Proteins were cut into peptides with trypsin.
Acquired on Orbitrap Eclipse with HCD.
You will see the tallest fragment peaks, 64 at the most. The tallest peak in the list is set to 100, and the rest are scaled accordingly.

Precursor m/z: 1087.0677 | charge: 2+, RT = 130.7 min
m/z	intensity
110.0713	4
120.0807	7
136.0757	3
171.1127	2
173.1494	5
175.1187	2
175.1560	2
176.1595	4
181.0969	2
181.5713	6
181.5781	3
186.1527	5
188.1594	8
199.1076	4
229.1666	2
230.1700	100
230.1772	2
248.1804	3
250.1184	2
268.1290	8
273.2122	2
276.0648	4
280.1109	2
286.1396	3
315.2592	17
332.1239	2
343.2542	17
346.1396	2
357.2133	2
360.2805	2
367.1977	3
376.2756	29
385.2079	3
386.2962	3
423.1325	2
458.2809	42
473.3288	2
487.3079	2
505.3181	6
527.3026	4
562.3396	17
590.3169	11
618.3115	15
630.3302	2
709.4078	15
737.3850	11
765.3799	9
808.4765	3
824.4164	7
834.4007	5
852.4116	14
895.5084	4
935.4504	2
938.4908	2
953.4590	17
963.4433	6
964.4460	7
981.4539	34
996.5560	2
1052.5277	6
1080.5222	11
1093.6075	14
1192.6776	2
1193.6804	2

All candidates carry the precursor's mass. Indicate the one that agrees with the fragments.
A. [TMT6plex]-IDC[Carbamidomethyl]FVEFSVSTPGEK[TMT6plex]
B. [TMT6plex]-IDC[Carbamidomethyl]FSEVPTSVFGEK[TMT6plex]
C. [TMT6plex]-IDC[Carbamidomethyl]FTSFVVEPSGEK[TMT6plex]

Answer: B
Matched b and y ions per candidate: 7 for A, 16 for B and 8 for C.

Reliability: 0.99
Peak assignments:
y1	376.2756
y2	505.3181
y3	562.3396
y4	709.4078
y5	808.4765
y6	895.5084
y7	996.5560
y8	1093.6075
y9	1192.6776
b1	343.2542
b2	458.2809
b3	618.3115
b4	765.3799
b5	852.4116
b6	981.4539
b7	1080.5222
y2-H2O	487.3079
b5-H2O	834.4007
b6-H2O	963.4433
a1	315.2592
a3	590.3169
a4	737.3850
a5	824.4164
a6	953.4590
a7	1052.5277
internal-PT-CO	171.1127
internal-PT-H2O	181.0969
internal-PT	199.1076
internal-PTS-H2O	268.1290
internal-DC[Carbamidomethyl]	276.0648
internal-PTS	286.1396
internal-VPTS	385.2079
internal-DC[Carbamidomethyl]F	423.1325
imm. F	120.0807
intact tag	230.1700
b6-H2O isotope	964.4460
y9 isotope	1193.6804